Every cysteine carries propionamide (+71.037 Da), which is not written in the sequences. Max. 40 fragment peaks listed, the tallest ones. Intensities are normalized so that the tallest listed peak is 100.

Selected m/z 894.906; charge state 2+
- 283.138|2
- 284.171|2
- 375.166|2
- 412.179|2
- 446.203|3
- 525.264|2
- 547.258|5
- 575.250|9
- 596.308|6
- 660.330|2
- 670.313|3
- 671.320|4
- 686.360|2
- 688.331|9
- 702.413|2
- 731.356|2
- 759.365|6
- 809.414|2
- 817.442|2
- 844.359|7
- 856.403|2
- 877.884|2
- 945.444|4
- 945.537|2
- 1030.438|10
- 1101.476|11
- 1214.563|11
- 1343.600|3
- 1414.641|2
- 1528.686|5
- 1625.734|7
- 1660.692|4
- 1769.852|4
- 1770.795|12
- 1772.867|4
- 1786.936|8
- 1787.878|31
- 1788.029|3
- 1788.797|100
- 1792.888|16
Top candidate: YPNAELAWCQEEHK
Certainty: confident
Modified residues: only the fixed ones; Calculated monoisotopic mass: 1787.7937 Da; Share of listed intensity explained: 64%; Backbone bonds with an ion: 10 of 13; Source protein: 2-oxoglutarate dehydrogenase complex component E1 (OGDH, Q02218); Species: Homo sapiens; Stretches of unproven order: Q10-E12, H13-K14
Annotated peaks: 284.171 -> y2+ | 670.313 -> y5+ | 844.359 -> y6+ | 1030.438 -> y7+ | 1101.476 -> y8+ | 1214.563 -> y9+ | 1343.600 -> y10+ | 1414.641 -> y11+ | 1528.686 -> y12+ | 1625.734 -> y13+ | 375.166 -> b3+ | 446.203 -> b4+ | 575.250 -> b5+ | 688.331 -> b6+ | 759.365 -> b7+ | 945.444 -> b8+ | 660.330 -> a6+ | 1788.797 -> precursor+ | 283.138 -> internal PNA | 412.179 -> internal PNAE | 525.264 -> internal PNAEL

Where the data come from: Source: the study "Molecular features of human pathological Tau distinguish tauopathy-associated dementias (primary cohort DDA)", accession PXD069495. Sample origin: Homo sapiens. Sample conditions: material: cerebral cortex; clinical group: chronic traumatic encephalopathy; extract: sarkosyl-insoluble fraction. Protein cleavage by trypsin. MS/MS acquired on timsTOF Pro.